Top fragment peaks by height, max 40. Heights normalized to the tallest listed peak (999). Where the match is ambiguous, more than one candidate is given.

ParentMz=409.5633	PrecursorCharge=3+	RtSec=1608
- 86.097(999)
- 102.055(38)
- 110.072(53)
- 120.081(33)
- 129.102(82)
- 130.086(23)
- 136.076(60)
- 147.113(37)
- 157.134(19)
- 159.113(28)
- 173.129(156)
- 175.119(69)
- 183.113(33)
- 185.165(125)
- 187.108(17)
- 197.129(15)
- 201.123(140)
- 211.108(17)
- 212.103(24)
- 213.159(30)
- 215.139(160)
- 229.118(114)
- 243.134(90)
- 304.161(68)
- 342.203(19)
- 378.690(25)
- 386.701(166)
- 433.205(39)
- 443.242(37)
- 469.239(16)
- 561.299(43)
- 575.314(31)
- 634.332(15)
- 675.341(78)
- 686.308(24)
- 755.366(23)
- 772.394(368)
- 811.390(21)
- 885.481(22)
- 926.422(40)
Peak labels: y1 (175.119) | y2 (304.161) | y3 (433.205) | y4 (561.299) | y5 (675.341) | y6 (772.394) | y6++ (386.701) | y7 (885.481) | y7++ (443.242) | b2 (243.134) | b3 (342.203) | y6-NH3 (755.366) | a2 (215.139) | int VI-CO (185.165) | int EV-CO (201.123) | int EV-H2O (211.108) | int PN (212.103) | int VI (213.159) | int EV (229.118) | int PNKE (469.239) | imm(L/I) (86.097) | imm(E) (102.055)
Interpretation: IEVIPNKEER (prob. 0.99)
Chemical formula: C53H91N15O18; Theoretical neutral mass: 1225.6667 Da; Matched intensity: 79%; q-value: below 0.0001; Species: Dicentrarchus labrax

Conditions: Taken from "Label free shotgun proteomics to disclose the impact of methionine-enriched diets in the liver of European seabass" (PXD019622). Taxonomy: Dicentrarchus labrax. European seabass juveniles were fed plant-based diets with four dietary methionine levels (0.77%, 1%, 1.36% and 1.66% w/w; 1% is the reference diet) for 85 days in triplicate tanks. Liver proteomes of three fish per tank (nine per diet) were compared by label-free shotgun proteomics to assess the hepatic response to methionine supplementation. Experimental condition: material: liver; time: 85 days of feeding. Proteins were digested with trypsin. Recorded on Q Exactive.